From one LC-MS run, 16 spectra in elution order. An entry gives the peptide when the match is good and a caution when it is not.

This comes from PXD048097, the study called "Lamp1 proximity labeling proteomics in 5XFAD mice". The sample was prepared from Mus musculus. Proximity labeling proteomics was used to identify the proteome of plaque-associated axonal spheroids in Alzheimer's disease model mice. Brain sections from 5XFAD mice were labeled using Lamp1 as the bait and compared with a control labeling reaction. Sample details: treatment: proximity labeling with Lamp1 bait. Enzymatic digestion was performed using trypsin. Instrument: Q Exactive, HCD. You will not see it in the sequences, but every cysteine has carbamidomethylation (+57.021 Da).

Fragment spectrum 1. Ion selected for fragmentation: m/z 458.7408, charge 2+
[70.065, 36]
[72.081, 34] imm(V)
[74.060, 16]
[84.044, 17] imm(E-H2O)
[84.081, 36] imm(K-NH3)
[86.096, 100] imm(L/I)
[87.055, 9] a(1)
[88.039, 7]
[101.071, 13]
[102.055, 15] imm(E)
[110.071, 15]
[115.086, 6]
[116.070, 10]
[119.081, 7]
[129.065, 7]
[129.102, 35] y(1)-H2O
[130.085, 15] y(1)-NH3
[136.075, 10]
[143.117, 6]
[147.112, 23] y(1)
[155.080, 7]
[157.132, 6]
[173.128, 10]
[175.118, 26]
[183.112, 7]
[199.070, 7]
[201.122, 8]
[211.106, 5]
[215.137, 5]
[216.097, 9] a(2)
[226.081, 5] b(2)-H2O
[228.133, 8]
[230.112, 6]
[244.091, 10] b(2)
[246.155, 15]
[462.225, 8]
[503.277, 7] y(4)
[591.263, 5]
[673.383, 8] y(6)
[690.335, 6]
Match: NEAVENIK
Assignment confidence: about even, 60%
Other possibilities: ENAVLENK (less likely, 30%)
More than one sequence is compatible with the scan.
Precursor neutral mass: 915.467 Da

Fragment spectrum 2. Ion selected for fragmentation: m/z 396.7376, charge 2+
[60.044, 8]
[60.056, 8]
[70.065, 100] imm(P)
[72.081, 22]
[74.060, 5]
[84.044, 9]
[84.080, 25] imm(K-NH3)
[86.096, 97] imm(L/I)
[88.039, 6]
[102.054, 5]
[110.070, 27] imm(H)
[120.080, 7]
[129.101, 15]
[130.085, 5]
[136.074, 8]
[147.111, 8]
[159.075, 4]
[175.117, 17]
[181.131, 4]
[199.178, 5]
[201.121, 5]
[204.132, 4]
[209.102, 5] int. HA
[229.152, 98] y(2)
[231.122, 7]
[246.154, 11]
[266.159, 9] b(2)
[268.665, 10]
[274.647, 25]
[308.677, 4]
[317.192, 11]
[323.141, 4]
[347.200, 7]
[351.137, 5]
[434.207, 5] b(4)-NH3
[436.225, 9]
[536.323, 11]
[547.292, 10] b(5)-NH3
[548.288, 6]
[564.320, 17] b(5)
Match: KHANIPL
Assignment confidence: about even, 50%
Precursor neutral mass: 791.461 Da

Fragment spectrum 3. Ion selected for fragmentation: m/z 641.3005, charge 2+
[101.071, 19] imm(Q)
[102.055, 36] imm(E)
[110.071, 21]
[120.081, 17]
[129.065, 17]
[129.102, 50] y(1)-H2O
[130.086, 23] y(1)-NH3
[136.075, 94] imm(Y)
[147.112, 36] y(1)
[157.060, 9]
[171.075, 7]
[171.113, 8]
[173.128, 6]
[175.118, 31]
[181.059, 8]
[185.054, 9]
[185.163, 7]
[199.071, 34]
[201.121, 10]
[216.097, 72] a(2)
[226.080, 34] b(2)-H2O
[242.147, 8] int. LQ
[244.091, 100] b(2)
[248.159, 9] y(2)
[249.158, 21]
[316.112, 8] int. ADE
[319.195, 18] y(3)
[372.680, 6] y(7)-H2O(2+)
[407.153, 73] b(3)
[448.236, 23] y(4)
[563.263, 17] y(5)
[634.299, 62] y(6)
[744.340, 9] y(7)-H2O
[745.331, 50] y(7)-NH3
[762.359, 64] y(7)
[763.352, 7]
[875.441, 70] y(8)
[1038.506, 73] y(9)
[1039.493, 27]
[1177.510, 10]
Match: NEYLQADEATK
Assignment confidence: almost certain, 99%
Chemical formula: C54H84N14O22
Protein: E3 ubiquitin-protein ligase RNF14 (Rnf14, Q9JI90)
Precursor neutral mass: 1280.586 Da

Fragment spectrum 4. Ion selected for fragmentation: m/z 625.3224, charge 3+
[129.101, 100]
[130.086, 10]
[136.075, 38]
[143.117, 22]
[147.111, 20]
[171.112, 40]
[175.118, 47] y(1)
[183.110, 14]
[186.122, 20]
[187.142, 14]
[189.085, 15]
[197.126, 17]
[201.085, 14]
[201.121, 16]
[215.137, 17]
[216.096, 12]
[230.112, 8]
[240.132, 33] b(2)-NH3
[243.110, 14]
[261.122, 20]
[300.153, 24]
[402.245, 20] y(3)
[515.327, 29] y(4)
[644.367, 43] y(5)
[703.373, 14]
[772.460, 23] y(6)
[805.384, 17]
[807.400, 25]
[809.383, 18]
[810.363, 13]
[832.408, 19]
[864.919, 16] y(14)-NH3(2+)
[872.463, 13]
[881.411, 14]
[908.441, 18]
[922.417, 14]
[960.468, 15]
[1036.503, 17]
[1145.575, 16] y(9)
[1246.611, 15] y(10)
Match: KQEELTDEEKEIINR
Assignment confidence: almost certain, 99%
Chemical formula: C78H132N22O31
Protein: Rabphilin-3A (Rph3a, P47708)
Precursor neutral mass: 1872.945 Da

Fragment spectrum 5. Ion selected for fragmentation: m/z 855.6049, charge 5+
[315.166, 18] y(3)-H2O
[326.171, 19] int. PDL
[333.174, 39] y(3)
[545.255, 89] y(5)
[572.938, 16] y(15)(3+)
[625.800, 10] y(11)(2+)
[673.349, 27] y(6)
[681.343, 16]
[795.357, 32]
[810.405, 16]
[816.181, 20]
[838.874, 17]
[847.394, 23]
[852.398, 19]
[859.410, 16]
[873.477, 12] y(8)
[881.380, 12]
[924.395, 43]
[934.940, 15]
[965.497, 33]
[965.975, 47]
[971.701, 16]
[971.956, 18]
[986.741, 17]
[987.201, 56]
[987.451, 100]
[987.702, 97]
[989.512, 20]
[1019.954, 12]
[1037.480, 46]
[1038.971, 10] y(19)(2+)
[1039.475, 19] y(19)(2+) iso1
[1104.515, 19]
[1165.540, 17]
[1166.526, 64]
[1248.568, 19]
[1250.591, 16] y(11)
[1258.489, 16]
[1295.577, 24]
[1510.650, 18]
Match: VTKPDLVHQEAVDKEESYESSGEHESLTM(+15.99)ESLKPDEGK
Assignment confidence: about even, 60%
Precursor neutral mass: 4272.988 Da

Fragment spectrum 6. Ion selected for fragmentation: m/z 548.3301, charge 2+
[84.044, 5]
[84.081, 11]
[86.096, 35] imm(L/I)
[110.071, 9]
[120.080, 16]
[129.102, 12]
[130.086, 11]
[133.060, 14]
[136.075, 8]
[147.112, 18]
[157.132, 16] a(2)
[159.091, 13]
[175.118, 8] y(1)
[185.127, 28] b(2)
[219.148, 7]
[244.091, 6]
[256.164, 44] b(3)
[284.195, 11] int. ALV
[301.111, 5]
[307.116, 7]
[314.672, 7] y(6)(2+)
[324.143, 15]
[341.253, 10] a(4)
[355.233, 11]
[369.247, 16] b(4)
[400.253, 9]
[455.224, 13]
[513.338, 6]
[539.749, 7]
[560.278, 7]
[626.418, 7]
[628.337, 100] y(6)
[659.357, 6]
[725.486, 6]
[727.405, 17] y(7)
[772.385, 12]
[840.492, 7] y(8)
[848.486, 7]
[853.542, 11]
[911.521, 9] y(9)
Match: ALALVPGTPTR
Assignment confidence: almost certain, 99%
Chemical formula: C49H86N14O14
Protein: Microtubule-associated protein 1A (Map1a, Q9QYR6)
Precursor neutral mass: 1094.646 Da

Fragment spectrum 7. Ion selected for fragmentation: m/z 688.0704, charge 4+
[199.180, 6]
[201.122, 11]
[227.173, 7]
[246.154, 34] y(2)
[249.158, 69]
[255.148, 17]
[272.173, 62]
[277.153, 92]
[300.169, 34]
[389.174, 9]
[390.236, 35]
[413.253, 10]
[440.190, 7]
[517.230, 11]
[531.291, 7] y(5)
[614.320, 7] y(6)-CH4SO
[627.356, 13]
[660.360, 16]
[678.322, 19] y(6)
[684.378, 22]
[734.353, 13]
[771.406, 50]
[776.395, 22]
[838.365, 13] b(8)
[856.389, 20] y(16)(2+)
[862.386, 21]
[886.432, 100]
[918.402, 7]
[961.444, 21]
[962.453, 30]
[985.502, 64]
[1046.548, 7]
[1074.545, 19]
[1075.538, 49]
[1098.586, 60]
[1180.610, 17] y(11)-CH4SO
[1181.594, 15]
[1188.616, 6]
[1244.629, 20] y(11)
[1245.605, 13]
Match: SKM(+15.99)EAAGFTVSGADHPICPVM(+15.99)LGDAR
Assignment confidence: about even, 60%
Precursor neutral mass: 2748.252 Da

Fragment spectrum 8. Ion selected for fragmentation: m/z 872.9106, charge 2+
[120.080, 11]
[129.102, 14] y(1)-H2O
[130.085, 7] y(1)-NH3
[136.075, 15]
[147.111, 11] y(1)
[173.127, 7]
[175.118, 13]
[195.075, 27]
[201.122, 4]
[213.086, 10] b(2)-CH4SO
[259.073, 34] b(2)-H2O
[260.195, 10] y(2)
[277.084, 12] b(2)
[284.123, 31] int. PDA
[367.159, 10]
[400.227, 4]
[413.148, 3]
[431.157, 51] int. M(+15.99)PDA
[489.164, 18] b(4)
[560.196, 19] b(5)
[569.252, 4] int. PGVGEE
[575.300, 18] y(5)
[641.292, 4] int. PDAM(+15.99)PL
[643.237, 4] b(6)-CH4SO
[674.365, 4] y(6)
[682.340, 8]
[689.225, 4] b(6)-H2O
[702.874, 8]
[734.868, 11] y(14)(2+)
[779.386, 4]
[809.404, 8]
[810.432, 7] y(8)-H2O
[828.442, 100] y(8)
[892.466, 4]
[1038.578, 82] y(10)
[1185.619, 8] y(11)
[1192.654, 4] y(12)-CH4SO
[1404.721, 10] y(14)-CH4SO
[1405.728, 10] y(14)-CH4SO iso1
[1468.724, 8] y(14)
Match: (+42.01)-SM(+15.99)PDAM(+15.99)PLPGVGEELK
Assignment confidence: almost certain, 99%
Chemical formula: C74H121N17O27S2
Protein: S-adenosylhomocysteine hydrolase-like protein 1 (Ahcyl1, Q80SW1)
Precursor neutral mass: 1743.807 Da

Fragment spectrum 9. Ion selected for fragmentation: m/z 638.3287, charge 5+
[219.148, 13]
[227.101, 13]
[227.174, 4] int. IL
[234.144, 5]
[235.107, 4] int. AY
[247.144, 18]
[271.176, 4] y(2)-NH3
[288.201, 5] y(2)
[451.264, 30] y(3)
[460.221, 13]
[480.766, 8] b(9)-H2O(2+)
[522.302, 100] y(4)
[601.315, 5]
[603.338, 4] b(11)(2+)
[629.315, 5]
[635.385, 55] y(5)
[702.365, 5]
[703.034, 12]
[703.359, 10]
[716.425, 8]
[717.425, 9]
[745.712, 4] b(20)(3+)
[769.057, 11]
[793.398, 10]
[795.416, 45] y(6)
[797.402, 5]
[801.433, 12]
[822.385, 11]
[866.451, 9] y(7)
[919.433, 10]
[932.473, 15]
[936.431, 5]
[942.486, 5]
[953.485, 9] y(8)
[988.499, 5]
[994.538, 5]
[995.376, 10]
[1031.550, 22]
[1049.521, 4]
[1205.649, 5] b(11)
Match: NSKPVHTTILNPHIHLMGDESACIAYIR
Assignment confidence: highly likely, 90%
Chemical formula: C139H223N41O41S2
Protein: Calcium/calmodulin-dependent protein kinase type II subunit alpha (Camk2a, P11798)
Precursor neutral mass: 3186.607 Da

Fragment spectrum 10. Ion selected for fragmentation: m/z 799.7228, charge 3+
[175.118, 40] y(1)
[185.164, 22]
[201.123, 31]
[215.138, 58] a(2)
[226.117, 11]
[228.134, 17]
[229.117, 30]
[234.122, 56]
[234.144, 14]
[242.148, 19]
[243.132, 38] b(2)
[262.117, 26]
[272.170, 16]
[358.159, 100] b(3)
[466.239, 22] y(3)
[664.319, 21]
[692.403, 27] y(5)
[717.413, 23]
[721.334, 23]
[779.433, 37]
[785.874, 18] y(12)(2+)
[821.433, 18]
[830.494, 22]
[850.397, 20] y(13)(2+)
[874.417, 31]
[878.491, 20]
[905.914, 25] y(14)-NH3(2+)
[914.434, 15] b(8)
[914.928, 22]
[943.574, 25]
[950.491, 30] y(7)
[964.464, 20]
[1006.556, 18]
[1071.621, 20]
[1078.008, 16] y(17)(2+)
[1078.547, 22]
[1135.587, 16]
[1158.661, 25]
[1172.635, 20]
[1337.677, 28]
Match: LEDLVQESM(+15.99)EEKEELLQYR
Assignment confidence: almost certain, 99%
Chemical formula: C102H165N25O39S
Protein: Dystonin (Dst, A0A087WPR7)
Precursor neutral mass: 2396.147 Da
Probably mixed in: SAGPQSQLLASVIAEK, 2+, precursor 799.94. Ions: y(7) 717.413, y(8) 830.494, y(9) 943.574, y(11) 1158.661

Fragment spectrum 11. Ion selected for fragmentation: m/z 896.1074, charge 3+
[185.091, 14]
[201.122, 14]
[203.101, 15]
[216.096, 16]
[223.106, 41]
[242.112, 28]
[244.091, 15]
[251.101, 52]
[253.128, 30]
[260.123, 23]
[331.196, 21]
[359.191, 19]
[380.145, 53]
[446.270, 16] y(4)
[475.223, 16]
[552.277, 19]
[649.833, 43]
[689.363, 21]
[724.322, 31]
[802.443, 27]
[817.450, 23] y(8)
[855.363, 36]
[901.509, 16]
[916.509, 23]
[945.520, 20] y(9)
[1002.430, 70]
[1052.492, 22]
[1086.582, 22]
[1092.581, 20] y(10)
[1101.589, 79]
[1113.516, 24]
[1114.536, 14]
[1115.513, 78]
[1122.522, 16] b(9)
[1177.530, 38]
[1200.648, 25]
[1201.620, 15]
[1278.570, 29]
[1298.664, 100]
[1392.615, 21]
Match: EDRPVSFYQLGSSQFQSNAVSLAR
Assignment confidence: about even, 60%
Precursor neutral mass: 2685.300 Da

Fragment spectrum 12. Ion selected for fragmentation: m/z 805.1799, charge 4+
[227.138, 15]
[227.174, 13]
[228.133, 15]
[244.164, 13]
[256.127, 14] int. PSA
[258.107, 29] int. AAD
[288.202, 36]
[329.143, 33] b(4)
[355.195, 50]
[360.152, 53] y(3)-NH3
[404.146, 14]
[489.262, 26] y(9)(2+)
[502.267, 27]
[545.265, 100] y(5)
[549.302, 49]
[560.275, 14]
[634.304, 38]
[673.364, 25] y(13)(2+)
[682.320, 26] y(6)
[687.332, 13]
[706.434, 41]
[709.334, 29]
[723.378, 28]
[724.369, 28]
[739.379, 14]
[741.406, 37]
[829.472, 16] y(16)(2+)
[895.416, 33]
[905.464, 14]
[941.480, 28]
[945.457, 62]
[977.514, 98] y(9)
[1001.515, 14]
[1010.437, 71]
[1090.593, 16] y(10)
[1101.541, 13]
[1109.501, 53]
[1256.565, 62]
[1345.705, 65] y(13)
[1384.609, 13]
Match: AAADPFDTSSGSVQLIAIKPSALPVVHPASDR
Assignment confidence: about even, 60%
Precursor neutral mass: 3216.690 Da

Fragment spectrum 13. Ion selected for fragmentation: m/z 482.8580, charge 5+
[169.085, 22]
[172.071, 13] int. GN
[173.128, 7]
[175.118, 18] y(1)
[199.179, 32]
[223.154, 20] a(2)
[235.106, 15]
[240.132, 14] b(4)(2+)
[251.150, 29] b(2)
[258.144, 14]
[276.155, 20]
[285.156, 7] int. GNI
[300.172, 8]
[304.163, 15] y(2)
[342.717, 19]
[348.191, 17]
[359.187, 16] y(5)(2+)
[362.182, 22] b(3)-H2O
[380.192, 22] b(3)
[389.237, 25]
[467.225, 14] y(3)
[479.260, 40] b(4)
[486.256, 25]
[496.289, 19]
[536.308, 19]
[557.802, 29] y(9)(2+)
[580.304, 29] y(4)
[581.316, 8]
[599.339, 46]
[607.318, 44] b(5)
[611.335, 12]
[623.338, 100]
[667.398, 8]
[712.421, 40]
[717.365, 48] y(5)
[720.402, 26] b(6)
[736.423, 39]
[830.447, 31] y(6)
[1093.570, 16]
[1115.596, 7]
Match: HIEVQILGDQYGNILHLYER
Assignment confidence: almost certain, 99%
Chemical formula: C109H168N30O32
Precursor neutral mass: 2409.254 Da
Probably mixed in: ILKEDILSFLEK, 3+, precursor 483.28. Ions: y(2) 276.155, y(3) 389.237, y(4) 536.308, b(5) 599.339, y(5) 623.338, b(6) 712.421, y(6) 736.423, y(9) 1093.570

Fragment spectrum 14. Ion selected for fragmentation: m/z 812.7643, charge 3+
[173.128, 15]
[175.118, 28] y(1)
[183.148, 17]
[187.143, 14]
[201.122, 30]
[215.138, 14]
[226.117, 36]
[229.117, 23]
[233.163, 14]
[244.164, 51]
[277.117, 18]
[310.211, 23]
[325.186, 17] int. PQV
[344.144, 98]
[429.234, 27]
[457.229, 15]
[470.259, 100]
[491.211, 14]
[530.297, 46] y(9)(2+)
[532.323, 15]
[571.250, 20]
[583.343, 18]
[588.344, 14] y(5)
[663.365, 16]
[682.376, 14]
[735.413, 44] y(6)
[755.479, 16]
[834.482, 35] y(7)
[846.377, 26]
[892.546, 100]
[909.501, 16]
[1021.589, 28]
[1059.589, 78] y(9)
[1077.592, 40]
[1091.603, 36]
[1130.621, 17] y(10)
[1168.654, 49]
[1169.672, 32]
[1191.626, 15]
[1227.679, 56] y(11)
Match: AAITFSTESLSTPAPQVFLQATR
Assignment confidence: highly likely, 90%
Chemical formula: C109H174N28O35
Protein: Metabotropic glycine receptor (Gpr158, Q8C419)
Precursor neutral mass: 2435.271 Da
Probably mixed in: LDDIFEPVLIPEPK, 2+, precursor 812.95. Ions: b(2) 229.117, y(2) 244.164, b(3) 344.144, b(4) 457.229, y(4) 470.259, y(5) 583.343, y(8) 892.546, y(9) 1021.589, y(10) 1168.654

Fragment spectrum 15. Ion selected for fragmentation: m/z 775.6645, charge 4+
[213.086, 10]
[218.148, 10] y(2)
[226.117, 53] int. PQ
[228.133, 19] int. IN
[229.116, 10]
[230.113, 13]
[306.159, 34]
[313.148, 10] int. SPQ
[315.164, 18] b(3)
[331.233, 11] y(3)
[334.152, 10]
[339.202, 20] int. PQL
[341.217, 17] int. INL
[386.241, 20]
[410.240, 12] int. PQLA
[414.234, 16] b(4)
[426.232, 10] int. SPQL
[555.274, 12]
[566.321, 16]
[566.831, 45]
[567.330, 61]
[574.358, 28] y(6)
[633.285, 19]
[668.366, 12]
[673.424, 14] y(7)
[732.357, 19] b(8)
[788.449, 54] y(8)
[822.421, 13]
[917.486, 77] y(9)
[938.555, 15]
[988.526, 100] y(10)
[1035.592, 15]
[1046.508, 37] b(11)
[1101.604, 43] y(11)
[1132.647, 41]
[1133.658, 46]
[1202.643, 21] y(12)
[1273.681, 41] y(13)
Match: LSNVSSSGSINLLESPQLATLAEDVTAALAK
Assignment confidence: highly likely, 90%
Chemical formula: C133H227N35O49
Protein: Microtubule-associated protein 2 (Map2, P20357)
Precursor neutral mass: 3098.629 Da

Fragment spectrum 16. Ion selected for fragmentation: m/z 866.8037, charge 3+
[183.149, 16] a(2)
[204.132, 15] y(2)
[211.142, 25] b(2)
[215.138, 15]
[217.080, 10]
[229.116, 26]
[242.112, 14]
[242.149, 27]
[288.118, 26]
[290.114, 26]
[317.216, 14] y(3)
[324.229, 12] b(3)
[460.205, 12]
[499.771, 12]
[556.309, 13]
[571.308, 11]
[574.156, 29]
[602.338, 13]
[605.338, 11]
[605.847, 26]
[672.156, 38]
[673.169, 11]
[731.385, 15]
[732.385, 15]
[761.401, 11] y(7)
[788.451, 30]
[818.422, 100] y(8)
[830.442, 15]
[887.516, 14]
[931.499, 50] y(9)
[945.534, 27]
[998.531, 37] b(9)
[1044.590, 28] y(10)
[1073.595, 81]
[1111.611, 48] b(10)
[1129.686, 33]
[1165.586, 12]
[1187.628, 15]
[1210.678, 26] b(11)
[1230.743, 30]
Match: LPLTTLAQCLVEGSAILGDDTLLGK
Assignment confidence: highly likely, 90%
Chemical formula: C114H196N28O38S
Protein: Rho GTPase-activating protein 44 (Arhgap44, Q5SSM3)
Precursor neutral mass: 2597.389 Da